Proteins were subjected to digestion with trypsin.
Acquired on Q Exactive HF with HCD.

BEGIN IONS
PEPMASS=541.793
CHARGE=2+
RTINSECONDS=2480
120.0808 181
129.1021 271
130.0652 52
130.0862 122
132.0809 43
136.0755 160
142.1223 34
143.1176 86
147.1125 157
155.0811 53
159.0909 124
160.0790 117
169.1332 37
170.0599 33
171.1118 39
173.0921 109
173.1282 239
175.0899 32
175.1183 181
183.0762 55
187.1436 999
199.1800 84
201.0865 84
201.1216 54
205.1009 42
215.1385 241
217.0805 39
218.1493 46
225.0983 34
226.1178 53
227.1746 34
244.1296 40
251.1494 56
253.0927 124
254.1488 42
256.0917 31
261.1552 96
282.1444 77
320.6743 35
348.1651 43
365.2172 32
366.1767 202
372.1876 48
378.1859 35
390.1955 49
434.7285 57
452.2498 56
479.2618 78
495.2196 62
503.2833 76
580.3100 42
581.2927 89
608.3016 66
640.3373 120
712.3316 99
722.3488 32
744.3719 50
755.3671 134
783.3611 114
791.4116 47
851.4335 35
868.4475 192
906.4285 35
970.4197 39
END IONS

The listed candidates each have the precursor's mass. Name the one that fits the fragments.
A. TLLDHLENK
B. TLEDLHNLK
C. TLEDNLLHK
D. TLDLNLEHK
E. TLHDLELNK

Best fit: A
b and y ions with a match: 12 for A, 4 for B, 4 for C, 6 for D and 7 for E.

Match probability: 99%
Marked peaks:
| m/z | ion |
|---|---|
| 129.10 | y1-H2O |
| 130.09 | y1-NH3 |
| 147.11 | y1 |
| 187.14 | a2 |
| 199.18 | int(LL-CO) |
| 215.14 | b2 |
| 225.10 | int(DH-CO) |
| 227.17 | int(LL) |
| 244.13 | y2-NH3 |
| 251.15 | int(HL) |
| 253.09 | int(DH) |
| 261.16 | y2 |
| 320.67 | y5++ |
| 366.18 | int(LDH) |
| 372.19 | y3-H2O |
| 378.19 | y6++ |
| 390.20 | y3 |
| 434.73 | y7++ |
| 479.26 | int(LLDH) |
| 495.22 | int(DHLE) |
| 503.28 | y4 |
| 580.31 | b5 |
| 640.34 | y5 |
| 755.37 | y6 |
| 851.43 | y7-NH3 |
| 868.45 | y7 |
Probably mixed in: EAVAMESFAK (2+, m/z 541.76): b2 201.09, y2 218.15, y3 365.22, y4 452.25, y5 581.29, y6 712.33